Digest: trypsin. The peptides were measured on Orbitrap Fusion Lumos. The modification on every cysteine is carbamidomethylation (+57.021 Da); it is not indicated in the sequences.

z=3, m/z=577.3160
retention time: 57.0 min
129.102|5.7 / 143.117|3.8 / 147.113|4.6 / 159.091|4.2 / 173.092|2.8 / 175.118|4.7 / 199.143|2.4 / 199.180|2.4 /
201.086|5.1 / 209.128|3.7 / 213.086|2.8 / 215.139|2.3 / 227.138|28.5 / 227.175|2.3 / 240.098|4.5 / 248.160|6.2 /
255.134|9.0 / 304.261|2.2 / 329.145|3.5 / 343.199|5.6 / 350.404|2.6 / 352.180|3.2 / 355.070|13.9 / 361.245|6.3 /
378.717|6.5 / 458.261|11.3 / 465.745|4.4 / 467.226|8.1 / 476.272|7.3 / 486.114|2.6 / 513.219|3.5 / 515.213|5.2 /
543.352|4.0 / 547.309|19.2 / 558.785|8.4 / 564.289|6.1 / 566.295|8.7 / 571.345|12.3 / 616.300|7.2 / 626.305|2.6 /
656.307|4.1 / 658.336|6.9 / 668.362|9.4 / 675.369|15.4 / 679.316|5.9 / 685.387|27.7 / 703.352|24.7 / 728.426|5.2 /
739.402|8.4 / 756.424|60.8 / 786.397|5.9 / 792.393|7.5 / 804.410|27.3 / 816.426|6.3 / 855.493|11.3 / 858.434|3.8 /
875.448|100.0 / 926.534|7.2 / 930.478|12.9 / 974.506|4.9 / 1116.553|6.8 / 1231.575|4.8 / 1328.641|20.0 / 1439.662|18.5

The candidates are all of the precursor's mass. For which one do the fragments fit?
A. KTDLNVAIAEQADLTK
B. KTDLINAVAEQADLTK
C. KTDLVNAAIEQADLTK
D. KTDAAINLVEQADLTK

Selected: B, KTDLINAVAEQADLTK. Matched b and y ion counts: 12 for A, 18 for B, 10 for C and 9 for D.

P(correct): 99%
Annotation:
ion	m/z
y1	147.113
y2	248.160
y3	361.245
y4	476.272
y5	547.309
y6	675.369
y7	804.410
y8	875.448
y9	974.506
b3++	173.092
b4	458.261
b5	571.345
b6	685.387
b6++	343.199
b7	756.424
b7++	378.717
b8	855.493
b9	926.534
y1-H2O	129.102
y6-NH3	658.336
y7-H2O	786.397
b6-NH3	668.362
b7-NH3	739.402
a5	543.352
a7	728.426
int(LI-CO)	199.180
int(AE)	201.086
int(LT)	215.139
int(LI)	227.175
int(AEQ)	329.145